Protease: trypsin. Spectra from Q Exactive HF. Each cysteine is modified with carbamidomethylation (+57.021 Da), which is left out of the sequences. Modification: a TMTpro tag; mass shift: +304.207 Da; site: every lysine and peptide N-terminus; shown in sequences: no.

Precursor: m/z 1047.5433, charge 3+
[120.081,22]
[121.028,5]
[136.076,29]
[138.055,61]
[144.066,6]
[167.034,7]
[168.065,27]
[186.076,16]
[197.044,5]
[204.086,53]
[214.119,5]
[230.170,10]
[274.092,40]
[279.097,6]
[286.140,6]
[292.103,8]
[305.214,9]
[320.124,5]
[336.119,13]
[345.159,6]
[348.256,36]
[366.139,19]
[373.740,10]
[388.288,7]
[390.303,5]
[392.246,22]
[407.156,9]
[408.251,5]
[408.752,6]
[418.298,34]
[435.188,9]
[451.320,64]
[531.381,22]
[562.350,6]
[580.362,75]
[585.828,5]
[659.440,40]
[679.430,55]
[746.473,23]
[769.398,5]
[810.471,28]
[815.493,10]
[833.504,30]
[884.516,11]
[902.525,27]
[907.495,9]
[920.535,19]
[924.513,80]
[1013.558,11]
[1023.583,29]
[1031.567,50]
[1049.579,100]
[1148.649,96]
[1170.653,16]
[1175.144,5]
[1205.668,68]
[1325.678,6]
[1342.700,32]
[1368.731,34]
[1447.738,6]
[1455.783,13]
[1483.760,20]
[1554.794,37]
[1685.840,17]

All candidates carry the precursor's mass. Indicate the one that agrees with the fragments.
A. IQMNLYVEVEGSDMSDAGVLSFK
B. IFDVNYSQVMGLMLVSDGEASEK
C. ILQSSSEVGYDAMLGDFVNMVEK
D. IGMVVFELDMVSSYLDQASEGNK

Answer: C (ILQSSSEVGYDAMLGDFVNMVEK). Matched b and y ions stand at 2 for A, 4 for B, 23 for C and 2 for D.

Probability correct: 99%
Annotated peaks: 120.08 = Imm-F, 136.08 = Imm-Y, 214.12 = int. VN, 279.10 = int. YD, 286.14 = int. EVG, 305.21 = cleaved tag, 320.12 = int. GDF, 336.12 = int. GYD, 345.16 = int. VNM, 390.30 = a1, 407.16 = int. GYDA, 418.30 = b1, 435.19 = int. VGYD, 451.32 = y1, 531.38 = b2, 562.35 = y2-H2O, 580.36 = y2, 585.83 = y7²⁺, 659.44 = b3, 679.43 = y3, 746.47 = b4, 810.47 = y4, 815.49 = b5-H2O, 833.50 = b5, 902.53 = b6-H2O, 907.50 = y5-NH3, 920.54 = b6, 924.51 = y5, 1023.58 = y6, 1031.57 = b7-H2O, 1049.58 = b7, 1148.65 = b8, 1170.65 = y7, 1205.67 = b9, 1325.68 = y9-NH3, 1342.70 = y9, 1368.73 = b10, 1455.78 = y10, 1483.76 = b11, 1554.79 = b12, 1685.84 = b13